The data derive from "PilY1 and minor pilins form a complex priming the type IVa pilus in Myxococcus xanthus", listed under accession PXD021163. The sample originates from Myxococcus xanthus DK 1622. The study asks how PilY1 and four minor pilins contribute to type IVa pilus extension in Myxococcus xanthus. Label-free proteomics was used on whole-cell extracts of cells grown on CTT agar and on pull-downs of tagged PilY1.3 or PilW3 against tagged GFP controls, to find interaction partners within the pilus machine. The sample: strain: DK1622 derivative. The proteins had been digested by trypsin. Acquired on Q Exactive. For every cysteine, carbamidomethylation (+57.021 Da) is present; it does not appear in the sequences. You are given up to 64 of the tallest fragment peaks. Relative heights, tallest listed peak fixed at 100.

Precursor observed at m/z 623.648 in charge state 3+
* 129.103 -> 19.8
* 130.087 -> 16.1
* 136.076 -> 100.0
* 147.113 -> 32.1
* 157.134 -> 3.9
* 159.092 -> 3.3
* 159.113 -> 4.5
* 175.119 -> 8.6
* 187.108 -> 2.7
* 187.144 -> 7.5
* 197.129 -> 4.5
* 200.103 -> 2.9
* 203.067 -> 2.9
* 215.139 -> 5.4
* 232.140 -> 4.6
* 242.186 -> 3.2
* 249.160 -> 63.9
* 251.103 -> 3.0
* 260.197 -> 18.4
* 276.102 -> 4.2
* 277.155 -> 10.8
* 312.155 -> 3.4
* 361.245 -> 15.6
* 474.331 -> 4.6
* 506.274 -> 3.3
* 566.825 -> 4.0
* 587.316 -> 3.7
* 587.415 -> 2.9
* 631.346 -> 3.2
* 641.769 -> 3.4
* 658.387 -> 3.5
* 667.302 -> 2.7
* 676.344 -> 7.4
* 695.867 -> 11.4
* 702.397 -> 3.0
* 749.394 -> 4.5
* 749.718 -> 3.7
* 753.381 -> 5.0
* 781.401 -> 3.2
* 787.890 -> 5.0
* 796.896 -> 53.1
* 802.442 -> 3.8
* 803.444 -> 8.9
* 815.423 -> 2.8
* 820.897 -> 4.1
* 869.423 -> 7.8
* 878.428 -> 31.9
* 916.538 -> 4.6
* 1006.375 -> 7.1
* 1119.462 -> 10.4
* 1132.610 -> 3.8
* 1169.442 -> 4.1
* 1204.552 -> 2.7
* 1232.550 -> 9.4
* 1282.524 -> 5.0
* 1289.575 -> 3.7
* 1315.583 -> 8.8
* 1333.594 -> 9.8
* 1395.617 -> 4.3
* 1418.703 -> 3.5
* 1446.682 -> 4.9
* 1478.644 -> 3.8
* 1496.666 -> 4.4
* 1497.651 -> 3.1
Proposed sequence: IYSDEEMREELLTIK 50% / IYSDEEMREELITIK 50%
Precursor neutral mass: 1867.922 Da
Assignments for the leading candidate:
* 147.11 = y1+
* 260.20 = y2+
* 361.25 = y3+
* 474.33 = y4+
* 587.42 = y5+
* 566.83 = y9++
* 631.35 = y10++
* 695.87 = y11++
* 753.38 = y12++
* 796.90 = y13++
* 878.43 = y14++
* 277.16 = b2+
* 1282.52 = b10+
* 641.77 = b10++
* 1395.62 = b11+
* 129.10 = y1-H2O+
* 130.09 = y1-NH3+
* 242.19 = y2-H2O+
* 787.89 = y13-H2O++
* 869.42 = y14-H2O++
* 249.16 = a2+
* 187.14 = LT-CO internal
* 197.13 = LT-H2O internal
* 203.07 = SD internal
* 215.14 = LT internal
* 251.10 = YS internal
* 136.08 = immonium Y